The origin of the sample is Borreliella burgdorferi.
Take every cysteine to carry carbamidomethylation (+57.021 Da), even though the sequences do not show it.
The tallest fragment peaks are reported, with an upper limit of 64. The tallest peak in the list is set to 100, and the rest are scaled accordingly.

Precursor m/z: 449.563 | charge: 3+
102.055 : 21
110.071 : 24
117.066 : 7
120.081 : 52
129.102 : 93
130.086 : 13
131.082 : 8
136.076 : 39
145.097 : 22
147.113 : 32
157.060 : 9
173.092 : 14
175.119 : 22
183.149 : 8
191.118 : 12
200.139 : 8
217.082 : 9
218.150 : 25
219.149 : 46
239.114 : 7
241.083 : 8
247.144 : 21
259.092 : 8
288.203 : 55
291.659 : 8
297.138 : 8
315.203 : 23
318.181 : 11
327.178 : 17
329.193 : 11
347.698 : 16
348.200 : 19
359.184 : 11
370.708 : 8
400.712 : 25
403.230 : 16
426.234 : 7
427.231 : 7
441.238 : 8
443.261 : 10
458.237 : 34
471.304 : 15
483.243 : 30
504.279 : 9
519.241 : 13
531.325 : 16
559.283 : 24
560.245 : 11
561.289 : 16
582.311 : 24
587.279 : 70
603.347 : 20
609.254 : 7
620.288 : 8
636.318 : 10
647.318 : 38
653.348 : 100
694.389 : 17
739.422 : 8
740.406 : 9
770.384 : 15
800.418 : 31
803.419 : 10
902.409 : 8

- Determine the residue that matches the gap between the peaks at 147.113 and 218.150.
  Gap 71.037: alanine (A), residue mass 71.037.

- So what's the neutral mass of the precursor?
  1345.667 Da, obtained as 3 × (m/z − 1.00728).

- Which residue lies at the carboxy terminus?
  Lysine, written K.

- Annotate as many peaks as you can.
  [(129.10, "y1-H2O"), (587.28, "b5"), (647.32, "y6"), (458.24, "b4"), (147.11, "y1"), (218.15, "y2"), (559.28, "a5"), (315.20, "y3"), (102.06, "immonium E"), (130.09, "y1-NH3"), (329.19, "b3"), (443.26, "y4"), (200.14, "y2-H2O"), (426.23, "y4-NH3")]

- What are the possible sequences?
  RTAEELGM(ox)QPAK (0.99)

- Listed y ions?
  y1, y2, y3, y4 and y6.